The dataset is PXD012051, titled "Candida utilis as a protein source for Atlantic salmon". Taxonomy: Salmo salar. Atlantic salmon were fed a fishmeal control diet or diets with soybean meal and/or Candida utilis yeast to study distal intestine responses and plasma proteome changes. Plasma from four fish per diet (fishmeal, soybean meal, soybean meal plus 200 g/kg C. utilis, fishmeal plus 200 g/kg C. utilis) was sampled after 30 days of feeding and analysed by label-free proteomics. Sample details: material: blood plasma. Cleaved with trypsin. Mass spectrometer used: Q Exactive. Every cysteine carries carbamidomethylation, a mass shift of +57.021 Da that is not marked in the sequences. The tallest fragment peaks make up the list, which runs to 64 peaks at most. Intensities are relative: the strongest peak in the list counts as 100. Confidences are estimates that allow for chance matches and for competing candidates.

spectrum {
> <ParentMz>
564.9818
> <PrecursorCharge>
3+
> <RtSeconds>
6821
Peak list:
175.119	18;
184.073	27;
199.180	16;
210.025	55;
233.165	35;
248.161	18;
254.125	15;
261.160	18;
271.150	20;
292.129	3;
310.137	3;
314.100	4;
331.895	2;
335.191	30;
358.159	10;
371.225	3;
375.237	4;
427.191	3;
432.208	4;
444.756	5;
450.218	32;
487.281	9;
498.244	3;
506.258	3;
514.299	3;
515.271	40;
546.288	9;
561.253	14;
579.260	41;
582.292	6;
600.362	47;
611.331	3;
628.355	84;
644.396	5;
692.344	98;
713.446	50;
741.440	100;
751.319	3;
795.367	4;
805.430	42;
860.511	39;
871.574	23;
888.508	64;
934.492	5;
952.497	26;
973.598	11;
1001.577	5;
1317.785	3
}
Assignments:
741.440 → b6
692.344 → y6
628.355 → b5
888.508 → b7
713.446 → a6
600.362 → a5
805.430 → y7
579.260 → y5
515.271 → b4
860.511 → a7
233.165 → int. FL-CO
450.218 → y4
335.191 → y3
952.497 → y8
271.150 → b2
248.161 → y2
261.160 → int. FL
254.125 → b2-NH3
561.253 → y5-H2O
358.159 → int. LED
444.756 → b7^2+
934.492 → y8-H2O
432.208 → y4-H2O
611.331 → b5-NH3
371.225 → b6^2+
498.244 → b4-NH3
Interpretation: NRPFLLFILEDSTK
P(correct): 99%
Error: -0.6 ppm
Matched intensity: 79%
Backbone bonds with an ion: 10 of 13
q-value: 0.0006
Organism: Salmo salar
Observed mass: 1691.924 Da
Residues the ladder does not order: N1-R2, P3-F4, T13-K14